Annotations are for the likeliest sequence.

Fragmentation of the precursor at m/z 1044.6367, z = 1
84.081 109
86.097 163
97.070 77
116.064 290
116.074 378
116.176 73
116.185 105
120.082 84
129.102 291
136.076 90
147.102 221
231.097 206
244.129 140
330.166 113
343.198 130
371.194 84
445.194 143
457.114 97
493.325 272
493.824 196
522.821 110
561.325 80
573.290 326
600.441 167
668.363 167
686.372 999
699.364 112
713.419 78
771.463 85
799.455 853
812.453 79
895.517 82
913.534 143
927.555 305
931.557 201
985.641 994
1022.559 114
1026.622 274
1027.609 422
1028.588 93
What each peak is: b6 at 686.372, b7 at 799.455, p-NH3 at 1027.609, b5 at 573.290, b8 at 927.555, p-H2O at 1026.622, b2 at 231.097, y5 at 600.441, b6-H2O at 668.363, imm L/I at 86.097, b4 at 445.194, int DK at 244.129, int VDK at 343.198, b3 at 330.166, imm K-NH3 at 84.081, a7 at 771.463
Sequence: TEVDKILKV
Chance of being right: 90%
Mods: none; Monoisotopic mass: 1043.6227 Da; Error: +6.5 ppm; Protein's organism: Homo sapiens

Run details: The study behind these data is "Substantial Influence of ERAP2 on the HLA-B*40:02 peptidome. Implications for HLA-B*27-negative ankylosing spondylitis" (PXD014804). Origin (species): Homo sapiens. Recorded for this sample: strain: HMy2.C1R transfected with HLA-B*40:02; material: B lymphoblastoid cells; extract: HLA class I-bound peptides (W6/32 immunoaffinity, acid elution). No enzymatic digestion preceded the measurement of these peptides. Mass spectrometer: Q Exactive. Fragmentation method: HCD.